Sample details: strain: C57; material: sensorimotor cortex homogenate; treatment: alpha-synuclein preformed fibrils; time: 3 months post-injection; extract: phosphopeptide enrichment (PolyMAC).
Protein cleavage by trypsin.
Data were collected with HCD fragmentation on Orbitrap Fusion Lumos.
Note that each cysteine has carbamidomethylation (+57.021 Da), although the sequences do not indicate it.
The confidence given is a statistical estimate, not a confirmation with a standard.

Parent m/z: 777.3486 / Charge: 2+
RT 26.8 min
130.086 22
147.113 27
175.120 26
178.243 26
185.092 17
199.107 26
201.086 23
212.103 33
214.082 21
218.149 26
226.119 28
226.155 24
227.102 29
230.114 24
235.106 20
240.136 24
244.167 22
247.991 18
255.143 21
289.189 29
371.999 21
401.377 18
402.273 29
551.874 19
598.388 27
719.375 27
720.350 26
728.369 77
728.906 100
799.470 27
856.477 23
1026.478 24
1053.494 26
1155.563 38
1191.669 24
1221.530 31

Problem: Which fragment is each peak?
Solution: 147.113 = y1 +K | 218.149 = y2 +A | 289.189 = y3 +A | 402.273 = y4 +L | 598.388 = y6 +PV | 799.470 = y9 +GGS | 856.477 = y10 +G | 230.114 = b3 +GAT | 130.086 = y1-NH3 | 1155.563 = y13-H3PO4 | 212.103 = b3-H2O | 728.369 = prec-H3PO4++

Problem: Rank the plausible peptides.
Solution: GATADDS[+79.9663]GGGSPVLAAK [0.95]